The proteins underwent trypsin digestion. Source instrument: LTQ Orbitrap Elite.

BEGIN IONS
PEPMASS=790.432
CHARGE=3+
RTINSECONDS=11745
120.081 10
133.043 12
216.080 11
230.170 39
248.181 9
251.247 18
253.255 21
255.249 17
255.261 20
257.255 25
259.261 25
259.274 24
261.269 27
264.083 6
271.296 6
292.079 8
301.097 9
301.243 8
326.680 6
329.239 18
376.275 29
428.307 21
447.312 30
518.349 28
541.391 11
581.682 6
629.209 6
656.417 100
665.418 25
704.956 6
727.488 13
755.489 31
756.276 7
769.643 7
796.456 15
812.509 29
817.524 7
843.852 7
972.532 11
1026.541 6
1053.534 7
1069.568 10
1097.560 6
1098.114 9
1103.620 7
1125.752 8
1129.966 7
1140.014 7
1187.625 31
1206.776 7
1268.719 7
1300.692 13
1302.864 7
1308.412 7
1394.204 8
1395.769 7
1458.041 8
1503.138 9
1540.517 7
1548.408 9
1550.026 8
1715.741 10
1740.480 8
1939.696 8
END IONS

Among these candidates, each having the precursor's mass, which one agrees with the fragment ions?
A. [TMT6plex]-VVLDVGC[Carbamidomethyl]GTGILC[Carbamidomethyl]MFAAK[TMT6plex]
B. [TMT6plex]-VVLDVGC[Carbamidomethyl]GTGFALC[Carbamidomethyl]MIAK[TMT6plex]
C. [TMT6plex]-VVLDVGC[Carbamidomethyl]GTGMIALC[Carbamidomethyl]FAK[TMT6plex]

Candidate A.

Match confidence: high
Fragment assignments: {"656.42": "b4", "230.17": "intact tag", "755.49": "b5", "1187.63": "b10", "447.31": "y2", "376.28": "y1", "812.51": "b6", "518.35": "y3", "665.42": "y4", "428.31": "b2", "329.24": "b1", "796.46": "y5", "727.49": "a5", "133.04": "immonium C(cam)", "541.39": "b3", "972.53": "b7", "120.08": "immonium F", "1069.57": "y7", "292.08": "int C[Carbamidomethyl]M", "301.24": "a1", "1395.77": "b12-H2O", "264.08": "int C[Carbamidomethyl]M-CO"}